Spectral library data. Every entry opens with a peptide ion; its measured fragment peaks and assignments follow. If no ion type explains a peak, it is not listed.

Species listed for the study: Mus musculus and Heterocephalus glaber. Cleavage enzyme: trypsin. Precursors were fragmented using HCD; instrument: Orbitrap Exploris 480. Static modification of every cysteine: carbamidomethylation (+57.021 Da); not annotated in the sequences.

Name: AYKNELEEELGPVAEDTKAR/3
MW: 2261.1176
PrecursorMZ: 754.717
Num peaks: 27
136.076 8 immonium Y
155.082 12 internal GP
169.134 20 internal PV-CO
175.119 11 y1
197.129 12 internal PV
207.113 14 a2
246.155 7 y2
254.150 7 internal GPV
259.093 7 internal EE
395.707 9 y7++
475.301 24 y4
493.767 57 y9++
522.278 42 y10++
578.819 8 y11++
590.329 21 y5
606.287 9 b5
719.370 53 b6
790.405 100 y7
848.416 10 b7
889.473 33 y8
977.460 14 b8
986.526 68 y9
1043.549 84 y10
1089.477 9 b9-NH3
1106.497 22 b9
1156.628 15 y11
1276.607 12 b11
How sure: 99%

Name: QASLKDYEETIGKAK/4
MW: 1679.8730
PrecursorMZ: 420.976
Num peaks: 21
129.102 63 y1-H2O
130.087 8 y1-NH3
136.076 30 immonium Y
147.113 18 y1
186.125 20 internal GK
218.150 22 y2
258.680 10 y5++
269.124 9 b3-H2O
346.244 8 y3
364.721 8 y7-H2O++
370.246 8 internal IGKA
403.267 100 y4
444.245 7 internal SLKD
516.347 32 y5
523.741 9 b9-H2O++
536.236 7 internal KDYE
617.399 19 y6
626.315 19 b6-NH3
641.338 9 y11++
746.445 13 y7
789.380 11 b7-NH3
How sure: 99%

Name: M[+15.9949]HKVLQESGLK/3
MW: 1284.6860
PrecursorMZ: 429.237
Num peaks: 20
110.071 55 immonium H
129.102 100 y1-H2O
130.086 68 y1-NH3
147.113 100 y1
221.103 19 b2-CH4SO
285.104 28 b2
317.219 22 y3
380.225 26 y10+++
404.252 81 y4
407.902 33 precursor-CH4SO+++
413.200 21 b3
501.303 22 y9++
512.264 52 b4
515.279 27 y5-H2O
533.291 68 y5
569.832 24 y10++
643.340 29 y6-H2O
644.332 60 y6-NH3
661.348 34 y6
774.433 21 y7
How sure: 99%

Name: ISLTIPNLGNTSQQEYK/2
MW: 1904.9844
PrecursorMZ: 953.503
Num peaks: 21
129.103 15 y1-H2O
147.113 7 y1
187.145 5 internal LT-CO
197.129 5 internal LT-H2O
201.124 8 b2
212.103 8 internal PN
215.139 8 internal LT
284.161 15 internal SLT-H2O
296.198 9 b3-H2O
302.172 7 internal SLT
397.245 56 b4-H2O
415.256 20 b4
510.333 8 b5-H2O
689.832 20 y12++
782.370 8 y6
883.424 5 y7
1054.482 19 y9
1167.569 8 y10
1281.615 5 y11
1361.637 11 y12-NH3
1378.664 100 y12
How sure: 99%